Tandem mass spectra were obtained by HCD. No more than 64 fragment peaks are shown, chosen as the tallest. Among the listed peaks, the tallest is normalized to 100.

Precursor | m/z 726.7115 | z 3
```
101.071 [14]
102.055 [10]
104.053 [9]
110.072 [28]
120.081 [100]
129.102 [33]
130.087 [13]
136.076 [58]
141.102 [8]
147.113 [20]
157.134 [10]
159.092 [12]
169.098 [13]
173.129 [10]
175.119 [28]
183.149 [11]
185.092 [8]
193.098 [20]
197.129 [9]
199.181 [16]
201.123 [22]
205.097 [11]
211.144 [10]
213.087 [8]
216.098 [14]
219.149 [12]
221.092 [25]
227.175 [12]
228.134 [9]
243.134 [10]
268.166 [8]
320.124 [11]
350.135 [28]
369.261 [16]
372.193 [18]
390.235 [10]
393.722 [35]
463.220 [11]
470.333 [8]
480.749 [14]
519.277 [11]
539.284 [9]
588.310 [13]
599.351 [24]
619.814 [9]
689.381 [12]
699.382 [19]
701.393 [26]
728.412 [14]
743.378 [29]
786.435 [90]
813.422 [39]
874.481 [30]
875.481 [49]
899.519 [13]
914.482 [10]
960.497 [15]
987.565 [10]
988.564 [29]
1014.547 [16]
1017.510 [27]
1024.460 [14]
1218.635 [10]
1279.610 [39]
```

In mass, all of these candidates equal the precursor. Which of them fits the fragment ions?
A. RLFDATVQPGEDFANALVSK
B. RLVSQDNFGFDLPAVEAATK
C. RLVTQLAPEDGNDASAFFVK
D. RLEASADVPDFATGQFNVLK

B
Matches (b and y ions) = 1 for A, 16 for B, 3 for C and 3 for D.

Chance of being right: 0.99
Assignments: y1 +K = 147.113 | y4 +AAT = 390.235 | y5 +E = 519.277 | y7 +AV = 689.381 | y8 +P = 786.435 | y8^2+ = 393.722 | y9 +L = 899.519 | y10 +D = 1014.547 | y12 +GF = 1218.635 | b3 +RLV = 369.261 | b6 +SQD = 699.382 | b7 +N = 813.422 | b8 +F = 960.497 | b8^2+ = 480.749 | b9 +G = 1017.510 | b11 +FD = 1279.610 | y1-18 = 129.102 | y1-17 = 130.087 | internal PAV = 268.166 | internal GFD = 320.124 | internal PAVEAA = 539.284 | imm(Q) = 101.071 | imm(E) = 102.055 | imm(F) = 120.081